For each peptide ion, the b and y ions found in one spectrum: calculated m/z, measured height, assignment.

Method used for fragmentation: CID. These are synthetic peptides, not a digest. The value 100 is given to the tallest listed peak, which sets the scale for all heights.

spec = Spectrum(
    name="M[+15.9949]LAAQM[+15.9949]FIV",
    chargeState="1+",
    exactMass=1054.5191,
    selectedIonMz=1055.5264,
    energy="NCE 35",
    mass=[332.164, 378.239, 403.201, 525.274, 531.260, 653.333, 678.295, 724.370, 795.407, 825.363, 908.491, 938.447],
    height=[1, 1, 1, 2, 5, 5, 16, 4, 4, 28, 1, 100],
    ion=["b(3)", "y(3)", "b(4)", "y(4)", "b(5)", "y(5)", "b(6)", "y(6)", "y(7)", "b(7)", "y(8)", "b(8)"]
)

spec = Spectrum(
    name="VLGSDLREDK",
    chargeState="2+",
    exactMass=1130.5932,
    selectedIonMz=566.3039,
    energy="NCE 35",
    mass=[213.160, 262.140, 270.181, 330.687, 357.213, 371.216, 388.201, 391.182, 431.717, 460.228, 472.240, 493.251, 516.770, 547.283, 585.324, 660.367, 741.425, 775.394, 862.427, 870.468, 919.448, 985.495, 1032.532],
    height=[13, 12, 4, 4, 3, 2, 2, 3, 7, 82, 16, 8, 74, 18, 1, 33, 6, 12, 9, 28, 100, 25, 4],
    ion=["b(2)", "y(2)", "b(3)", "y(5)++", "b(4)", "b(7)++", "y(6)++", "y(3)", "y(7)++", "y(8)++", "b(5)", "b(9)++", "y(9)++", "y(4)", "b(6)", "y(5)", "b(7)", "y(6)", "y(7)", "b(8)", "y(8)", "b(9)", "y(9)"]
)

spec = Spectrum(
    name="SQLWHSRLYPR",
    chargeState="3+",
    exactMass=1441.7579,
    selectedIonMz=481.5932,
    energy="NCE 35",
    mass=[175.119, 216.098, 218.121, 272.172, 329.182, 352.714, 370.180, 396.230, 435.235, 448.230, 464.759, 504.772, 515.261, 548.319, 557.799, 586.304, 614.341, 634.830, 652.320, 678.370, 704.420, 739.352, 791.452, 895.453, 928.511, 1008.537],
    height=[1, 21, 1, 1, 6, 2, 1, 13, 1, 5, 29, 1, 1, 3, 72, 2, 100, 1, 2, 2, 1, 1, 1, 1, 1, 1],
    ion=["y(1)", "b(2)", "y(3)++", "y(2)", "b(3)", "y(5)++", "b(6)++", "y(6)++", "y(3)", "b(7)++", "y(7)++", "b(8)++", "b(4)", "y(4)", "y(8)++", "b(9)++", "y(9)++", "b(10)++", "b(5)", "y(10)++", "y(5)", "b(6)", "y(6)", "b(7)", "y(7)", "b(8)"]
)

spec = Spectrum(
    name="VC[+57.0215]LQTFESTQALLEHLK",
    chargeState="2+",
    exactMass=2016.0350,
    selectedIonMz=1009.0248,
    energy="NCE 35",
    mass=[373.190, 397.256, 476.285, 501.249, 526.298, 570.325, 602.297, 639.382, 708.380, 749.365, 752.466, 823.504, 878.408, 879.430, 879.475, 951.562, 959.491, 965.440, 1052.610, 1066.487, 1139.642, 1194.546, 1265.583, 1268.684, 1378.667, 1415.753, 1491.751, 1516.801, 1620.794, 1644.859, 1757.853, 1757.943, 1870.937],
    height=[7, 15, 2, 9, 79, 4, 7, 48, 6, 12, 35, 48, 29, 69, 69, 38, 30, 100, 37, 4, 94, 8, 14, 91, 17, 72, 13, 73, 5, 20, 22, 22, 5],
    ion=["b(3)", "y(3)", "y(8)++", "b(4)", "y(4)", "y(10)++", "b(5)", "y(5)", "y(12)++", "b(6)", "y(6)", "y(7)", "b(7)", "b(15)++", "y(15)++", "y(8)", "y(16)++", "b(8)", "y(9)", "b(9)", "y(10)", "b(10)", "b(11)", "y(11)", "b(12)", "y(12)", "b(13)", "y(13)", "b(14)", "y(14)", "b(15)", "y(15)", "b(16)"]
)

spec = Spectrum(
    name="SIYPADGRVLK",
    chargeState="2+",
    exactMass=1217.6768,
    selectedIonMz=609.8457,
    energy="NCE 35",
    mass=[201.123, 260.197, 286.698, 359.265, 364.187, 379.730, 428.256, 461.239, 480.251, 509.788, 515.366, 532.277, 536.793, 566.330, 572.388, 647.304, 687.415, 758.452, 855.505, 860.426, 959.495, 1018.568, 1072.579, 1131.652],
    height=[7, 1, 1, 1, 12, 1, 67, 1, 1, 99, 1, 1, 1, 1, 20, 4, 8, 8, 100, 1, 3, 12, 7, 1],
    ion=["b(2)", "y(2)", "y(5)++", "y(3)", "b(3)", "y(7)++", "y(8)++", "b(4)", "b(9)++", "y(9)++", "y(4)", "b(5)", "b(10)++", "y(10)++", "y(5)", "b(6)", "y(6)", "y(7)", "y(8)", "b(8)", "b(9)", "y(9)", "b(10)", "y(10)"]
)

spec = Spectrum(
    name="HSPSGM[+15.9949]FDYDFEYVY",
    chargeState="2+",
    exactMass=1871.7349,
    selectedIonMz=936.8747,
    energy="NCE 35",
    mass=[281.150, 438.171, 444.213, 573.255, 613.240, 715.272, 720.324, 760.308, 796.804, 835.351, 846.338, 875.335, 998.414, 1038.399, 1113.441, 1153.426, 1260.510, 1300.494, 1407.545, 1429.536, 1551.598, 1592.600, 1648.651, 1691.668],
    height=[1, 1, 3, 1, 1, 6, 1, 2, 31, 2, 100, 4, 1, 3, 1, 3, 1, 2, 1, 12, 1, 6, 1, 1],
    ion=["y(2)", "b(8)++", "y(3)", "y(4)", "b(6)", "b(12)++", "y(5)", "b(7)", "b(13)++", "y(6)", "b(14)++", "b(8)", "y(7)", "b(9)", "y(8)", "b(10)", "y(9)", "b(11)", "y(10)", "b(12)", "y(12)", "b(13)", "y(13)", "b(14)"]
)

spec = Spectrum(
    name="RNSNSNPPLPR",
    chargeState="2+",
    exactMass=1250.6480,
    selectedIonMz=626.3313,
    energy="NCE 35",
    mass=[175.119, 271.151, 272.172, 280.133, 290.184, 337.154, 347.206, 358.183, 385.256, 385.681, 434.207, 447.743, 472.226, 482.309, 490.749, 491.259, 548.281, 559.258, 579.361, 673.301, 693.404, 770.354, 780.436, 867.407, 894.479, 980.491, 981.511, 1077.544, 1095.554],
    height=[1, 3, 18, 2, 1, 1, 1, 3, 6, 6, 8, 1, 6, 9, 4, 3, 1, 10, 99, 100, 13, 5, 10, 2, 8, 78, 53, 10, 45],
    ion=["y(1)", "b(2)", "y(2)", "b(5)++", "y(5)++", "b(6)++", "y(6)++", "b(3)", "y(3)", "b(7)++", "b(8)++", "y(8)++", "b(4)", "y(4)", "b(9)++", "y(9)++", "y(10)++", "b(5)", "y(5)", "b(6)", "y(6)", "b(7)", "y(7)", "b(8)", "y(8)", "b(9)", "y(9)", "b(10)", "y(10)"]
)

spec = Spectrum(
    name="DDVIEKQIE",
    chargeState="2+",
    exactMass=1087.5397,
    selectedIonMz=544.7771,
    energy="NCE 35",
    mass=[231.061, 259.153, 261.145, 330.130, 350.679, 380.216, 389.203, 429.750, 443.214, 487.264, 517.298, 572.256, 646.341, 700.351, 759.425, 828.410, 858.493, 941.494, 973.520],
    height=[7, 1, 31, 47, 1, 2, 4, 12, 33, 8, 31, 18, 70, 8, 72, 58, 10, 100, 1],
    ion=["b(2)", "y(4)++", "y(2)", "b(3)", "b(6)++", "y(6)++", "y(3)", "y(7)++", "b(4)", "y(8)++", "y(4)", "b(5)", "y(5)", "b(6)", "y(6)", "b(7)", "y(7)", "b(8)", "y(8)"]
)

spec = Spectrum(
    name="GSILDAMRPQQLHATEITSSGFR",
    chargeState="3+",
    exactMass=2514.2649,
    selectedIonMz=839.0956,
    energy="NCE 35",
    mass=[258.145, 277.140, 322.187, 371.229, 379.209, 384.206, 448.727, 466.241, 471.247, 486.256, 499.251, 534.770, 535.277, 553.273, 557.293, 599.306, 603.299, 654.321, 655.848, 659.841, 688.333, 724.377, 759.896, 767.405, 787.900, 810.420, 844.435, 874.941, 896.447, 914.477, 931.483, 979.997, 982.007, 997.495, 1015.515, 1025.523, 1068.532, 1069.546, 1073.029, 1129.571, 1171.084, 1186.113, 1197.604, 1205.591, 1229.629, 1310.688, 1318.675, 1446.734, 1447.747, 1518.785, 1574.792, 1619.832],
    height=[4, 2, 1, 5, 5, 3, 4, 9, 3, 9, 6, 3, 3, 10, 8, 16, 15, 39, 20, 13, 15, 100, 75, 32, 29, 73, 23, 13, 51, 40, 37, 44, 6, 87, 38, 20, 62, 58, 88, 57, 15, 4, 24, 42, 1, 30, 4, 2, 6, 1, 1, 1],
    ion=["b(3)", "y(5)++", "y(2)", "b(4)", "y(3)", "y(7)++", "y(8)++", "y(4)", "b(9)++", "b(5)", "y(9)++", "y(10)++", "b(10)++", "y(5)", "b(6)", "b(11)++", "y(11)++", "y(6)", "b(12)++", "y(12)++", "b(7)", "b(13)++", "b(14)++", "y(7)", "y(14)++", "b(15)++", "b(8)", "b(16)++", "y(8)", "y(16)++", "b(17)++", "y(17)++", "b(18)++", "y(9)", "y(18)++", "b(19)++", "y(10)", "b(10)", "y(19)++", "y(20)++", "b(22)++", "y(21)++", "b(11)", "y(11)", "y(22)++", "b(12)", "y(12)", "y(13)", "b(13)", "b(14)", "y(14)", "b(15)"]
)

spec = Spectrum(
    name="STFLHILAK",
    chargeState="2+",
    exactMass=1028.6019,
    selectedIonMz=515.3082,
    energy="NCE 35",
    mass=[147.113, 189.087, 218.150, 291.192, 331.234, 336.155, 347.734, 350.195, 406.737, 421.268, 442.255, 444.318, 449.239, 471.792, 581.377, 586.298, 694.461, 699.382, 812.466, 841.529, 883.504],
    height=[1, 9, 11, 4, 11, 15, 5, 1, 1, 100, 1, 19, 7, 13, 59, 11, 42, 12, 19, 52, 18],
    ion=["y(1)", "b(2)", "y(2)", "y(5)++", "y(3)", "b(3)", "y(6)++", "b(6)++", "b(7)++", "y(7)++", "b(8)++", "y(4)", "b(4)", "y(8)++", "y(5)", "b(5)", "y(6)", "b(6)", "b(7)", "y(7)", "b(8)"]
)

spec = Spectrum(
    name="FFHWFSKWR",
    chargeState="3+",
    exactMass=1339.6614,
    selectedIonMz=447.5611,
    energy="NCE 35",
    mass=[175.119, 181.103, 245.150, 288.666, 295.144, 361.198, 362.200, 383.179, 426.695, 432.203, 455.240, 489.293, 490.742, 523.770, 576.325, 583.782, 597.304, 618.282, 723.394, 765.351, 852.383, 909.473, 980.478],
    height=[1, 1, 1, 1, 5, 6, 3, 1, 1, 7, 7, 2, 2, 100, 4, 1, 26, 1, 5, 1, 1, 2, 1],
    ion=["y(1)", "y(2)++", "y(3)++", "y(4)++", "b(2)", "y(2)", "y(5)++", "b(5)++", "b(6)++", "b(3)", "y(6)++", "y(3)", "b(7)++", "y(7)++", "y(4)", "b(8)++", "y(8)++", "b(4)", "y(5)", "b(5)", "b(6)", "y(6)", "b(7)"]
)

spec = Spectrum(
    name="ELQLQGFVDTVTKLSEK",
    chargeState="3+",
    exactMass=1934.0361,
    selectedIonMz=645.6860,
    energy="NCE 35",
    mass=[243.134, 276.155, 353.211, 363.187, 371.193, 402.745, 453.269, 476.271, 484.277, 510.782, 560.316, 604.366, 612.335, 662.361, 669.357, 705.414, 726.391, 730.393, 782.933, 786.935, 804.483, 816.425, 830.451, 846.962, 894.973, 903.504, 905.530, 915.493, 1020.557, 1030.520, 1119.626, 1323.715],
    height=[1, 1, 30, 1, 1, 1, 1, 1, 1, 3, 7, 1, 1, 100, 1, 1, 55, 1, 48, 1, 1, 1, 1, 16, 1, 1, 1, 1, 1, 1, 1, 1],
    ion=["b(2)", "y(2)", "y(6)++", "y(3)", "b(3)", "y(7)++", "y(8)++", "y(4)", "b(4)", "y(9)++", "y(10)++", "y(5)", "b(5)", "y(12)++", "b(6)", "y(6)", "y(13)++", "b(13)++", "y(14)++", "b(14)++", "y(7)", "b(7)", "b(15)++", "y(15)++", "b(16)++", "y(16)++", "y(8)", "b(8)", "y(9)", "b(9)", "y(10)", "y(12)"]
)

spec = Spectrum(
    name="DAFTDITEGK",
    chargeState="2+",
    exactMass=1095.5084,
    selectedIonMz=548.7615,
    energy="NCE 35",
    mass=[187.071, 204.134, 274.158, 333.177, 334.140, 382.195, 434.225, 435.187, 455.729, 491.248, 662.336, 663.298, 763.383, 764.346, 893.389, 910.452, 950.410, 981.489],
    height=[11, 5, 1, 8, 29, 1, 19, 20, 82, 4, 36, 16, 100, 29, 6, 67, 3, 1],
    ion=["b(2)", "y(2)", "y(5)++", "y(3)", "b(3)", "y(7)++", "y(4)", "b(4)", "y(8)++", "y(9)++", "y(6)", "b(6)", "y(7)", "b(7)", "b(8)", "y(8)", "b(9)", "y(9)"]
)

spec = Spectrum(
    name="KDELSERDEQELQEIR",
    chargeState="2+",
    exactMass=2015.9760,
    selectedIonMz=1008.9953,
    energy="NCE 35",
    mass=[288.203, 373.172, 417.246, 486.256, 487.233, 545.304, 573.288, 580.283, 658.334, 658.388, 680.305, 702.330, 722.855, 736.847, 766.371, 787.431, 800.876, 822.913, 858.432, 865.397, 887.434, 915.489, 921.939, 944.948, 973.458, 1044.532, 1102.501, 1159.559, 1230.560, 1315.660, 1359.602, 1444.703, 1472.686, 1531.735, 1600.745, 1644.819, 1729.787, 1773.861, 1842.872, 1888.888],
    height=[2, 1, 1, 1, 1, 1, 1, 1, 15, 15, 1, 1, 1, 1, 2, 2, 1, 17, 2, 2, 100, 8, 2, 9, 12, 15, 5, 6, 2, 2, 6, 1, 2, 1, 2, 1, 8, 1, 3, 1],
    ion=["y(2)", "b(3)", "y(3)", "b(4)", "b(8)++", "y(4)", "b(5)", "y(9)++", "y(10)++", "y(5)", "b(11)++", "b(6)", "y(11)++", "b(12)++", "y(12)++", "y(6)", "b(13)++", "y(13)++", "b(7)", "b(14)++", "y(14)++", "y(7)", "b(15)++", "y(15)++", "b(8)", "y(8)", "b(9)", "y(9)", "b(10)", "y(10)", "b(11)", "y(11)", "b(12)", "y(12)", "b(13)", "y(13)", "b(14)", "y(14)", "b(15)", "y(15)"]
)